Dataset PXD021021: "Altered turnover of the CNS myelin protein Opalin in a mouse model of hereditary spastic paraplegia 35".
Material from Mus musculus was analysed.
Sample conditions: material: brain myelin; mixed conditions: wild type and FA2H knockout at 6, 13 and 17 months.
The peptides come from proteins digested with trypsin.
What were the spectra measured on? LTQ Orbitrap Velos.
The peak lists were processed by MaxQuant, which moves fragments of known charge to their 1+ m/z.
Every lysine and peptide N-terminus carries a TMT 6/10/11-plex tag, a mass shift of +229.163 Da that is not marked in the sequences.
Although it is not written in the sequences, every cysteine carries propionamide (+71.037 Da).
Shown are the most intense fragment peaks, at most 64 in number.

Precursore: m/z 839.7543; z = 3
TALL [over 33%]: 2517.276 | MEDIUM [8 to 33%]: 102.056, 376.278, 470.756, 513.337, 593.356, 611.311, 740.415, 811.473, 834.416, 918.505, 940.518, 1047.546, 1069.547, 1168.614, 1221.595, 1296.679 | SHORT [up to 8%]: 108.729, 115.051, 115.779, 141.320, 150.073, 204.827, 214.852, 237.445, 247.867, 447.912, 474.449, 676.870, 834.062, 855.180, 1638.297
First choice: TVYFAEEVQCEGNSFHK
Chance of being right: 99%
Mods: only the fixed ones
Calculated monoisotopic mass: 2516.2412 Da
Mass error: -0.0 ppm
Share of listed intensity explained: 62%
Bonds covered: 8 of 16
Marked peaks: 102.06 [E immonium]; 376.28 [y1]; 513.34 [y2]; 593.36 [b3]; 918.51 [y6]; 1047.55 [y7]; 1069.55 [b7]; 1168.61 [b8]; 1221.60 [y8]; 1296.68 [b9]; 2517.28 [parent]